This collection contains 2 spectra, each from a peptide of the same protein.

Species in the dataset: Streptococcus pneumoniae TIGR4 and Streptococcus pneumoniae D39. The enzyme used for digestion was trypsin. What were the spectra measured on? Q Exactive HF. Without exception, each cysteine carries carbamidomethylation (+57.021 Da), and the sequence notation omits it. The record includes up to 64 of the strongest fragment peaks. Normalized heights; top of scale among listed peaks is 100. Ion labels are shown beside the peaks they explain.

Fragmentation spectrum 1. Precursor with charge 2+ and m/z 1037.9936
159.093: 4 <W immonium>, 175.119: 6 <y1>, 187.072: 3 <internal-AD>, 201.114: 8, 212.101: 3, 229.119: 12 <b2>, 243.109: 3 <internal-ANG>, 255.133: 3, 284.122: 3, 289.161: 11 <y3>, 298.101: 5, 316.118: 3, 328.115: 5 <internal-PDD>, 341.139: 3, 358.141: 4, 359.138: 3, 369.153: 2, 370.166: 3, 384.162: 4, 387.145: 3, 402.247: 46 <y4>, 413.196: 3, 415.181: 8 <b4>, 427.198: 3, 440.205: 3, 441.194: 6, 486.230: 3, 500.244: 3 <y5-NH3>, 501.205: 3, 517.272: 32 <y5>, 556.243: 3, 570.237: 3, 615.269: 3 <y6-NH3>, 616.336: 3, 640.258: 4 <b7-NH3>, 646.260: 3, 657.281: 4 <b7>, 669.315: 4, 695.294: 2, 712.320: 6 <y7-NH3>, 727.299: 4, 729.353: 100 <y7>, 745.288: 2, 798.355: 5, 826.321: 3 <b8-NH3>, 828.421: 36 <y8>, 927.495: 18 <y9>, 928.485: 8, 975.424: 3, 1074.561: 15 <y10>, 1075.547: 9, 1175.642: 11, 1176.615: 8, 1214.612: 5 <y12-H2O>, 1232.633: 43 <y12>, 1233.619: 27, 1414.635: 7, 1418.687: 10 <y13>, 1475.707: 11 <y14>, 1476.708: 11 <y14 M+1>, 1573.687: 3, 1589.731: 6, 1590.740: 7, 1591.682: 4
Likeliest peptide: VEADANGWGTFVVPDDIGGR
Match confidence: high

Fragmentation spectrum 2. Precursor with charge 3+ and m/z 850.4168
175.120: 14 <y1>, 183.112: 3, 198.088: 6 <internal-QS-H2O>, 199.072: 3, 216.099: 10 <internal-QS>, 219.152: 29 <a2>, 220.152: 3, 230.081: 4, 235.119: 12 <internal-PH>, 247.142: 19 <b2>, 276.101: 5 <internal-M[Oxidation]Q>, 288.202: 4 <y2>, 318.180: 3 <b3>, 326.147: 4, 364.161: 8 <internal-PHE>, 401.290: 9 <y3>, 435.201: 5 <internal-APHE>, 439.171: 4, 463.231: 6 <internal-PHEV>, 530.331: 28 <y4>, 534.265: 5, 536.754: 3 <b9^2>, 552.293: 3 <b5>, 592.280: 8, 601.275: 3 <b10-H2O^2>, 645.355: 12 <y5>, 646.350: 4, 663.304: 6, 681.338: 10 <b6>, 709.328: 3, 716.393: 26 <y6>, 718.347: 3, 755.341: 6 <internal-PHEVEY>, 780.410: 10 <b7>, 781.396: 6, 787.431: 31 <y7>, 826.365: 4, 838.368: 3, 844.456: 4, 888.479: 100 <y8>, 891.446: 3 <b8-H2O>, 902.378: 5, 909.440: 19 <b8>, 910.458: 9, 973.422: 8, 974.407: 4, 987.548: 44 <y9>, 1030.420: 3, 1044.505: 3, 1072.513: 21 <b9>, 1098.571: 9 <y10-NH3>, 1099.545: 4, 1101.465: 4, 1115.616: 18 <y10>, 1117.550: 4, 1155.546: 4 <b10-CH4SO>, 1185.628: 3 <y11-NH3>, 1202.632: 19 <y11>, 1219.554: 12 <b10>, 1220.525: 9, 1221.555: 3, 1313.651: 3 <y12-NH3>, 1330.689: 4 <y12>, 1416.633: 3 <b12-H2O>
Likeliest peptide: FVAPHEVEYM[Oxidation]QSQVTAADELIR
Match confidence: high

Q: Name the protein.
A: Glucose-6-phosphate isomerase (pgi, Q04IA2, Streptococcus pneumoniae).

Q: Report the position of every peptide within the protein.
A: FVAPHEVEYMQSQVTAADELIR (15-36), VEADANGWGTFVVPDDIGGR (189-208).

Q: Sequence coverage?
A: Residues covered: 42; residues in the protein: 449; coverage: 9%.